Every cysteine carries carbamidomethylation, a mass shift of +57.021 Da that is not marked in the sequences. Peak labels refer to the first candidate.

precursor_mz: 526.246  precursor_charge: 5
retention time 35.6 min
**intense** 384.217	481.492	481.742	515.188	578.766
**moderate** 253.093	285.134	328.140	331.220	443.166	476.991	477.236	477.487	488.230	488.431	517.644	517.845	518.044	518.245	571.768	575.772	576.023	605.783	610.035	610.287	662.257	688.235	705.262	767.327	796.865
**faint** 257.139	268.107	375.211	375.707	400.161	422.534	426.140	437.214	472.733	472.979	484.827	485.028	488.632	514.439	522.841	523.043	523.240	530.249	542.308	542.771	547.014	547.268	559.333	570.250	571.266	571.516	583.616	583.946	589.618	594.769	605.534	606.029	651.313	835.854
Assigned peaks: 331.220 = y2 +RR | 559.333 = y4 +ID | 384.217 = y6(2+) +HA | 488.230 = y19(5+) | 328.140 = b2 +[Carbamyl]-FH | 443.166 = b3 +D | 705.262 = b5 +FD | 542.308 = y4-17 | 375.211 = y6-18(2+) | 375.707 = y6-17(2+) | 522.841 = parent-17(5+) | 488.431 = y19(5+) 13C | 488.632 = y19(5+) 13C2 | 523.043 = parent-17(5+) 13C | 523.240 = parent-17(5+) 13C2
Candidate: [Carbamyl]-FHDFDHRDRGQYQDHAIDRR
Certainty: 90%
Intensity explained: 18%
Bond coverage: 7 of 19
From protein: Scaffold attachment factor B2 (SAFB2, Q14151)
Residues: 765-784

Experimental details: The sample material stems from Homo sapiens. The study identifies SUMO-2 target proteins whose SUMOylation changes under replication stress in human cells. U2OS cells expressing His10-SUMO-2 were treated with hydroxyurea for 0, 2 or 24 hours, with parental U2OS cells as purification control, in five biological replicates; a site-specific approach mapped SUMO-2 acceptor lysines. Sample details: strain: U2OS; treatment: hydroxyurea; time: 2 h; extract: His10-SUMO-2 conjugate purification (denaturing). The peptides come from proteins digested with trypsin. Note that fragmentation was by HCD.